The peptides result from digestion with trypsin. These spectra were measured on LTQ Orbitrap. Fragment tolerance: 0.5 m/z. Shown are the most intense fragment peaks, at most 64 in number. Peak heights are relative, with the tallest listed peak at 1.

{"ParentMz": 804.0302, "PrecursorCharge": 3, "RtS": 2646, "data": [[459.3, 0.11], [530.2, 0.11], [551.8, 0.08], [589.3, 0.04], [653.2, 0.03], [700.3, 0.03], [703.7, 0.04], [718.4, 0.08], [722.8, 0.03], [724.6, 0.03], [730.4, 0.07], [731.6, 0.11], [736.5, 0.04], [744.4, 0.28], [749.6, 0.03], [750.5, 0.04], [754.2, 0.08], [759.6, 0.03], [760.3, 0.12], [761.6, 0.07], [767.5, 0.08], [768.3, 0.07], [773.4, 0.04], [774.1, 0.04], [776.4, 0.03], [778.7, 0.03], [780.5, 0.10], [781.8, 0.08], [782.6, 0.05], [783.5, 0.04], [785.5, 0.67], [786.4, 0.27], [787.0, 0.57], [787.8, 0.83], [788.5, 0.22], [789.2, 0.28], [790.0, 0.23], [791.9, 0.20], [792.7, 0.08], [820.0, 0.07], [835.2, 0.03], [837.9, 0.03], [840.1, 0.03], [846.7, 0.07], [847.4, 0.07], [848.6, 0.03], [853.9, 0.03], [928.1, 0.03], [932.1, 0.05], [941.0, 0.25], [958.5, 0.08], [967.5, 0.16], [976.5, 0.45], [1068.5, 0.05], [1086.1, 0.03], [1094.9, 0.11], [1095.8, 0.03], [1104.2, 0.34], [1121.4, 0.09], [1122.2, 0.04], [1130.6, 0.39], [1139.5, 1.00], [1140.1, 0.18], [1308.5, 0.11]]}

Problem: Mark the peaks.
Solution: {"459.3": "y5", "530.2": "y6", "589.3": "b5", "700.3": "b6-H2O", "718.4": "b6", "731.6": "b14^2", "760.3": "y8", "847.4": "y9", "941.0": "b18^2", "967.5": "b19-H2O^2", "976.5": "b19^2", "1094.9": "b22-H2O^2", "1104.2": "b22^2", "1130.6": "b23-H2O^2", "1139.5": "b23^2", "1308.5": "y14"}

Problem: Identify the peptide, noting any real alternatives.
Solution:
1) EKETTESPAETTTGTSTEAPSAAN (prob. 0.99)

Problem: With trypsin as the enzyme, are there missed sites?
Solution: The missed-cleavage count is 1, with no cut after K2.